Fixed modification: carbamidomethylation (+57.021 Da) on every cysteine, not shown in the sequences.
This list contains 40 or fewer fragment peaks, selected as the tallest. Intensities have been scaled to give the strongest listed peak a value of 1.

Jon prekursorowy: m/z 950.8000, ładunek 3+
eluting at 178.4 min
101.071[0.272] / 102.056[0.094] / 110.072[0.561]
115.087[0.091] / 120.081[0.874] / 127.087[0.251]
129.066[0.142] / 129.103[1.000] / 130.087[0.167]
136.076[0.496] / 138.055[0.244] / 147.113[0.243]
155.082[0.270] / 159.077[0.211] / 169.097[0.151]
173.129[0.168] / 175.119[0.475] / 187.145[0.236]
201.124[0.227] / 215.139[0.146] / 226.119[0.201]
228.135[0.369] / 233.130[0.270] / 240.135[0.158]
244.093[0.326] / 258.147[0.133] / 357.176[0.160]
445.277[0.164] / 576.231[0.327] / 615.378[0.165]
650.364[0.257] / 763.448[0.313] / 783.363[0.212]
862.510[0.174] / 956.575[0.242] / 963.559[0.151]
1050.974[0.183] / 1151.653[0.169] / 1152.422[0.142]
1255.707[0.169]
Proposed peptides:
1. QCQDSLGHQDLVGPYSTTVLFISQR via the M+1 peak | 75%
2. QCQ[Deamidated]DSLGHQDLVGPYSTTVLFISQR | 5%
3. QCQDSLGHQ[Deamidated]DLVGPYSTTVLFISQR | 5%
Organism: Homo sapiens
Observed mass: 2849.378 Da (M+1 peak)
Assignments, assuming the first:
a1	101.071
imm. H	110.072
imm. F	120.081
imm. Y	136.076
y1	175.119
int. SLG-H2O	240.135
int. SLG	258.147
int. QDL	357.176
b10-H2O^2	576.231
y5	650.364
y6	763.448
y7	862.510
y8	963.559
y10	1151.653
b10-NH3	1152.422

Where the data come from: Sample: Homo sapiens. Sample details: material: primary fibroblasts; treatment: untreated control; extract: cytoplasmic fraction; method: LC-MS/MS data-dependent, Q Exactive, label-free. The proteins were cleaved with trypsin. The peptide ions were fragmented by HCD.